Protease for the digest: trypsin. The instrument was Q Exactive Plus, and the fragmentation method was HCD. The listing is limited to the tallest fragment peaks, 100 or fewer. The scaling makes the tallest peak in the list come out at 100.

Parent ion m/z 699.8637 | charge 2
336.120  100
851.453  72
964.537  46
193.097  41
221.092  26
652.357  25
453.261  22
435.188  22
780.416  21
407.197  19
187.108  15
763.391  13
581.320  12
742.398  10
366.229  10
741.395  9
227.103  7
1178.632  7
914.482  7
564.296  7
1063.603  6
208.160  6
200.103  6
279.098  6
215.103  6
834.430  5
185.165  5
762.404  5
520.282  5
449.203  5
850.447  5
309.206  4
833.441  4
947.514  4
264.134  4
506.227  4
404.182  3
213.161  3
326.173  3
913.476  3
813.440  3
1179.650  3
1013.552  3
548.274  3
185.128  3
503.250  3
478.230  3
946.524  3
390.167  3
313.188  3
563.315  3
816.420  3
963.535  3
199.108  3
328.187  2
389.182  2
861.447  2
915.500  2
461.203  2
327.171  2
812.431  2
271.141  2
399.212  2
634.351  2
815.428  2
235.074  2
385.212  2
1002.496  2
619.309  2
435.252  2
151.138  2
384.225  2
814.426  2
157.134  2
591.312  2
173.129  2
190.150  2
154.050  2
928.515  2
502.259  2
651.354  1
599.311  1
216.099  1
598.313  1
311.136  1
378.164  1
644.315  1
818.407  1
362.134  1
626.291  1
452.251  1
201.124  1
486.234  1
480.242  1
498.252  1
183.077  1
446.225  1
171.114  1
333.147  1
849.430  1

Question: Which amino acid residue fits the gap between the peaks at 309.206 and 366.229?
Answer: Difference 57.023, in line with glycine (G) (residue mass 57.021).

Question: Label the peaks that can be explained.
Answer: 151.138 = y_1; 208.160 = y_2; 309.206 = y_3; 366.229 = y_4; 453.261 = y_5; 581.320 = y_6; 652.357 = y_7; 780.416 = y_8; 851.453 = y_9; 964.537 = y_10; 1063.603 = y_11; 1178.632 = y_12; 221.092 = b_2; 336.120 = b_3; 435.188 = b_4; 548.274 = b_5; 619.309 = b_6; 818.407 = b_8; 190.150 = y_2-H2O; 435.252 = y_5-H2O; 563.315 = y_6-H2O; 564.296 = y_6-NH3; 634.351 = y_7-H2O; 762.404 = y_8-H2O; 763.391 = y_8-NH3; 833.441 = y_9-H2O; 834.430 = y_9-NH3; 946.524 = y_10-H2O; 947.514 = y_10-NH3; 193.097 = a_2; 591.312 = a_6; 157.134 = internal IA-CO; 185.128 = internal IA; 185.165 = internal VI-CO; 187.108 = internal DV-CO; 200.103 = internal AQ; 213.161 = internal VI; 215.103 = internal DV; 216.099 = internal QS; 271.141 = internal AQA; 279.098 = internal YD; 313.188 = internal IAQ; 328.187 = internal DVI; 378.164 = internal YDV; 384.225 = internal IAQA

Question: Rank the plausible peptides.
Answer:
* GYDVIAQAQSGTGK(+4.03): 99%

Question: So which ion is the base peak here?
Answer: The ion b_3 accounts for m/z 336.120: the first 3 residues (GYD), charge 1+.

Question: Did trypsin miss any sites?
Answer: There are none.

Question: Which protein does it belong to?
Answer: Eukaryotic initiation factor 4A-I (EIF4A1, P60842), residues 69 to 82; the same sequence is also encoded elsewhere (other genes: 1).

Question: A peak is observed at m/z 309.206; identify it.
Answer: What appears at m/z 309.206 is y_3, namely the last 3 residues (TGK), charge 1+.